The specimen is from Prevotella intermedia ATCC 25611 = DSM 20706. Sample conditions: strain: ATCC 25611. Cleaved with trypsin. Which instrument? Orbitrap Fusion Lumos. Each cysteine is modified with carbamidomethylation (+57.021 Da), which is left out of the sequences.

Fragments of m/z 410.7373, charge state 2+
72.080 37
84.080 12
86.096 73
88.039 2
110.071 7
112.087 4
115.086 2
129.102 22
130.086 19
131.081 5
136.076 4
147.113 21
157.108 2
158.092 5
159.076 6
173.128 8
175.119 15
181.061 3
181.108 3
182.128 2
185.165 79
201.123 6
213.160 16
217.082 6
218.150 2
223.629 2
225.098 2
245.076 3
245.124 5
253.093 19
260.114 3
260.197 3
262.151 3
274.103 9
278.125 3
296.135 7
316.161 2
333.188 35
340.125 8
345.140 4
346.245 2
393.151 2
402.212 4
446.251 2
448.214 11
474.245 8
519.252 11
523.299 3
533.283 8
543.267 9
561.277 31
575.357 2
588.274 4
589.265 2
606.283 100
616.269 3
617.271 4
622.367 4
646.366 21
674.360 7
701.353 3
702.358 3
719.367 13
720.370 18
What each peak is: 147.113 (y1) | 260.197 (y2) | 474.245 (b4) | 561.277 (b5) | 674.360 (b6) | 129.102 (y1-H2O) | 130.086 (y1-NH3) | 543.267 (b5-H2O) | 446.251 (a4) | 533.283 (a5) | 646.366 (a6) | 84.080 (K-NH3 immonium) | 86.096 (L/I immonium) | 112.087 (R-NH3 immonium) | 136.076 (Y immonium)
ID: RGPYSIK
Reliability: 85%
Modifications: none | Molecular formula: C37H61N11O10 | Precursor error: -0.3 ppm | Intensity explained: 33% | Neutral mass: 819.460 Da | Stretches of unproven order: R1-Y4
Probably mixed in: VLSADASR, charge 2, m/z 409.72; its peaks: 175.119 (y1) | 213.160 (b2) | 262.151 (y2) | 333.188 (y3) | 448.214 (y4) | 519.252 (y5) | 606.283 (y6) | 719.367 (y7)